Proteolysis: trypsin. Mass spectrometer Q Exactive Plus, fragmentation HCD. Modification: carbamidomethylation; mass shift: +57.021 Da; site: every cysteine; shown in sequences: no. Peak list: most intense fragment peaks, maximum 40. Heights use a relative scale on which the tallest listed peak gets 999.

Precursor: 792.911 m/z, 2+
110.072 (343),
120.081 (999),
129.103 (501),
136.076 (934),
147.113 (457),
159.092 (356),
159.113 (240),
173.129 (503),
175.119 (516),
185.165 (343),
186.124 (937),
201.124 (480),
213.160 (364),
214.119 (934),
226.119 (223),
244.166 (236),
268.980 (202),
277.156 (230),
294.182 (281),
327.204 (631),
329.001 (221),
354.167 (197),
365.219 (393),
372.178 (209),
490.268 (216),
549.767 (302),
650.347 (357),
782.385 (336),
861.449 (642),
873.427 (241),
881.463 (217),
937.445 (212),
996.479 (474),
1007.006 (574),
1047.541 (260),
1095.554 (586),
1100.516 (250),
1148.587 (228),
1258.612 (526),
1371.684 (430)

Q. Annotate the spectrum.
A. 186.124 -> a2; 136.076 -> Imm-Y; 214.119 -> b2; 327.204 -> b3; 1095.554 -> y10; 1258.612 -> y11; 129.103 -> y1-H2O; 996.479 -> y9; 147.113 -> y1; 1371.684 -> y12; 213.160 -> int. VL; 185.165 -> int. VL-CO; 782.385 -> y7; 277.156 -> int. LY; 881.463 -> y8; 490.268 -> b4

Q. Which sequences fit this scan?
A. NVLYVDVGVYGVCK
Confidence: 99%
Also possible: none

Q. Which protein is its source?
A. Delta(24)-sterol reductase (WBGene00112356, A0A8R1YJY7, Pristionchus pacificus), residues 427 to 440.

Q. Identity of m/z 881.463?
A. m/z 881.463 corresponds to y8, i.e. the last 8 residues (VGVYGVCK), charge 1+.

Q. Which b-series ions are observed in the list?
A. b2, b3 and b4.

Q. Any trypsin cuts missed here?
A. No.